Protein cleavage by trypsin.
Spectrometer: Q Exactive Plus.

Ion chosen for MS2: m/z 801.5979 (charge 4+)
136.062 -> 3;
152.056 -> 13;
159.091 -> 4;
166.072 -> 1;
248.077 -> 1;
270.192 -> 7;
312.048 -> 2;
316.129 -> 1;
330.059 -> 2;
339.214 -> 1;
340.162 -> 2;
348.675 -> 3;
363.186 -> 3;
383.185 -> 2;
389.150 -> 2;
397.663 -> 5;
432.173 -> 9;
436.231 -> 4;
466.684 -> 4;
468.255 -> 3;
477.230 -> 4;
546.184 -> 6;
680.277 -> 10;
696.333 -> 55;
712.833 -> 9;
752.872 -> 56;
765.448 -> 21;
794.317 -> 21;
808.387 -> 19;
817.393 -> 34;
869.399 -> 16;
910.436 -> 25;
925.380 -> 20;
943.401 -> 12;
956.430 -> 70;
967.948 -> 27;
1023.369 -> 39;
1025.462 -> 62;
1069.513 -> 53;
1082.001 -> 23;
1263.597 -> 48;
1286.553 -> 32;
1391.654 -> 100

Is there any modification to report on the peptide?
Yes. On the peptide: phosphorylation on S3 and carbamidomethylation on C7.

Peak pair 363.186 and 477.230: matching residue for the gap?
Spacing 114.044 -> asparagine (N), residue mass 114.043.

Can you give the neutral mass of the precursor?
Subtract 1.00728 from the m/z and multiply the result by 4: 3202.362 Da.

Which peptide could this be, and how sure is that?
RLS(ph)ENNC(cam)SLDDWEIGAGHLSSSAFNSEK [99%]

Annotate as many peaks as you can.
159.09 -> Imm-W | 270.19 -> b2 | 316.13 -> int(WE) | 339.21 -> b3-H3PO4 | 348.68 -> b6-H3PO4^2 | 363.19 -> y3 | 389.15 -> b6-NH3^2 | 397.66 -> b6^2 | 468.26 -> b4-H3PO4 | 477.23 -> y4 | 546.18 -> int(DDWE) | 680.28 -> b5 | 696.33 -> y14^2 | 752.87 -> y15^2 | 794.32 -> b6 | 808.39 -> y16-H2O^2 | 817.39 -> y16^2 | 869.40 -> y8 | 910.44 -> y17^2 | 943.40 -> b8-H3PO4 | 956.43 -> y9 | 967.95 -> y18^2 | 1023.37 -> b8-H2O | 1025.46 -> y19^2 | 1069.51 -> y10 | 1082.00 -> y20^2 | 1263.60 -> y12 | 1286.55 -> b11-H3PO4 | 1391.65 -> y14

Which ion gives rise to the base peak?
What appears at m/z 1391.654 is y14, namely the last 14 residues (GAGHLSSSAFNSEK), charge 1+.

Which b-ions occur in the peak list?
b2, b5 and b6.

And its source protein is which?
LIM domain and actin-binding protein 1 (Lima1, Q9ERG0), residues 223 to 250.